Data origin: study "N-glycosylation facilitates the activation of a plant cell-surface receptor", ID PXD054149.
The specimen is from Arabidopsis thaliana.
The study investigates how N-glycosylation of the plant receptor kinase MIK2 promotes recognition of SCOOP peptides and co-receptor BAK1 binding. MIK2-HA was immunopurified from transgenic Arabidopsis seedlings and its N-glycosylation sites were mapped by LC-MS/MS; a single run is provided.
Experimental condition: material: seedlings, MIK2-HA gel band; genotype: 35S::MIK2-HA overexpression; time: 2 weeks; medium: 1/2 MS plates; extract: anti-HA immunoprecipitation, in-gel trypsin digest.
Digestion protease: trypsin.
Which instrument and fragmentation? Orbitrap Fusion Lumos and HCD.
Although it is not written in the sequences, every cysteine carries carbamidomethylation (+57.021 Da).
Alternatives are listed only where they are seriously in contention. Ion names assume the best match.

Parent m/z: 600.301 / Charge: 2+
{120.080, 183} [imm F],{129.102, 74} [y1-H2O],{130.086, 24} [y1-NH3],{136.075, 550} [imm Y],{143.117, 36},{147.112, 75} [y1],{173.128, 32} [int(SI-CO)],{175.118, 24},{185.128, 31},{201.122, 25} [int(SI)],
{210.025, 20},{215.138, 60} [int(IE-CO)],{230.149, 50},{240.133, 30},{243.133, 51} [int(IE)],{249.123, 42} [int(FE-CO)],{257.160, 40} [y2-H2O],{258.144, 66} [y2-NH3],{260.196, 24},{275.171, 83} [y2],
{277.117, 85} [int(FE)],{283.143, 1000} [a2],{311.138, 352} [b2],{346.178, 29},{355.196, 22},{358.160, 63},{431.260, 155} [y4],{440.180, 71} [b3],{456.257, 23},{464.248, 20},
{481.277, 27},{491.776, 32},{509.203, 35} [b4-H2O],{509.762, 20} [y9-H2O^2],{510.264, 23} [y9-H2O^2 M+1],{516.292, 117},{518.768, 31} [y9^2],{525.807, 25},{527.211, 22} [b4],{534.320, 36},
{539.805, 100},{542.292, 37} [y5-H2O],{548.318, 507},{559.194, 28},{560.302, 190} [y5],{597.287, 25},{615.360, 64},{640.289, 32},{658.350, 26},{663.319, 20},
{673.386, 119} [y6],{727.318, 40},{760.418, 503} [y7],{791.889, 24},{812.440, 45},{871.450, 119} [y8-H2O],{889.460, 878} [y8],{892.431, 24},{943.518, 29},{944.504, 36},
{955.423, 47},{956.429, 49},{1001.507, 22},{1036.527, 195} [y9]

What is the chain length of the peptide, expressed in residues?
Its length is 10 residues.

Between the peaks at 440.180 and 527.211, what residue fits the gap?
The interval measures 87.031 and matches serine (S), residue mass 87.032.

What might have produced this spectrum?
YFESIEGVQK
Probability correct: 0.99
Not ruled out: none in contention

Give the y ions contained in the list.
y1, y2, y4, y5, y6, y7, y8 and y9.

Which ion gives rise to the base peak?
The peak at m/z 283.143 belongs to a2, i.e. the first 2 residues (YF), charge 1+, minus CO.

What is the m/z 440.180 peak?
The peak at m/z 440.180 is the ion b3, which here means the first 3 residues (YFE), charge 1+.

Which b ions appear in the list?
b2, b3 and b4.